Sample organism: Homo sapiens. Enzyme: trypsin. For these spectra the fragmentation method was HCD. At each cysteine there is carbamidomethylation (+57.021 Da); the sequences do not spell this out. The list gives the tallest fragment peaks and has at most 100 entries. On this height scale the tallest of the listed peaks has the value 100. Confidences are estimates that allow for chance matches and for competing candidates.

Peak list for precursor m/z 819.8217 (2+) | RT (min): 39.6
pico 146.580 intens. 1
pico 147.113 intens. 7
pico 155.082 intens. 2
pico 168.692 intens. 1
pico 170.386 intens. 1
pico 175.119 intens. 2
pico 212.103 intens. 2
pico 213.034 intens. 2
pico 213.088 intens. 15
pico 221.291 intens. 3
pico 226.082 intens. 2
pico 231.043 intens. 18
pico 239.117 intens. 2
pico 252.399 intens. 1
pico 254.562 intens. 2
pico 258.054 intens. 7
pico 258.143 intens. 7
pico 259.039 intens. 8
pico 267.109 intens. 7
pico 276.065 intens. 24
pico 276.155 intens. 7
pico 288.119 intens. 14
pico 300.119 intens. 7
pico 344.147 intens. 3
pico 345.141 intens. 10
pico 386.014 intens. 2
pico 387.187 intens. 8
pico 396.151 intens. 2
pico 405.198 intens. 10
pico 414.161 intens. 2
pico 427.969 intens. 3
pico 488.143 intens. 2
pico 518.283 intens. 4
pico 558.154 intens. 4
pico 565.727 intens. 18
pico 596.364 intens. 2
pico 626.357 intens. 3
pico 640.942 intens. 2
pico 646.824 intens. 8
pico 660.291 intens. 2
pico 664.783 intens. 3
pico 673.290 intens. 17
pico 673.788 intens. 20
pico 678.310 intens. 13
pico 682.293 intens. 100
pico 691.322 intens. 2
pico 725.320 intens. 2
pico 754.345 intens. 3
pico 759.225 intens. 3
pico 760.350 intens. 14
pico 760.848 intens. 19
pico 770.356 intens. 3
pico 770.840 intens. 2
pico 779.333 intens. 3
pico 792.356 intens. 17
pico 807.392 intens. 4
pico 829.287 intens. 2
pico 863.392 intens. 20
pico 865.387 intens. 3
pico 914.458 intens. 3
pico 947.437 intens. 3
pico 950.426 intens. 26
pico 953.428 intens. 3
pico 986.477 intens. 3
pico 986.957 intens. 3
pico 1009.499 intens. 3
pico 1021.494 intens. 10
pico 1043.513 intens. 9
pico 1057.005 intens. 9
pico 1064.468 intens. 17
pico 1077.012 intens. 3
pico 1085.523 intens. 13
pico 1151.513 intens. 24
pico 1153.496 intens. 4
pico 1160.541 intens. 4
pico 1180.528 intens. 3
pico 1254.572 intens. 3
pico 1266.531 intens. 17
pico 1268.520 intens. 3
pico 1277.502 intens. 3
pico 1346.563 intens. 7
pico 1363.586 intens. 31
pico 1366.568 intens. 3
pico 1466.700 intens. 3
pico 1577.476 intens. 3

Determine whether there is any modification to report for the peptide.
Yes, the following: deamidation on N2.

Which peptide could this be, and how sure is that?
1) CN[Deamidated]PDSNSANCLEEK 99%

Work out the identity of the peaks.
147.11 -> y1, 213.09 -> internal-N[Deamidated]P, 258.05 -> b2-H2O, 258.14 -> y2-H2O, 259.04 -> b2-NH3, 276.07 -> b2, 276.16 -> y2, 300.12 -> internal-PDS, 387.19 -> y3-H2O, 405.20 -> y3, 414.16 -> internal-PDSN, 488.14 -> b4, 518.28 -> y4, 558.15 -> b5-NH3, 673.29 -> y12-H2O^2, 673.79 -> y12-H2O^2 13C, 678.31 -> y5, 682.29 -> y12^2, 759.23 -> b7-NH3, 792.36 -> y6, 863.39 -> y7, 950.43 -> y8, 1064.47 -> y9, 1266.53 -> y11, 1346.56 -> y12-NH3, 1363.59 -> y12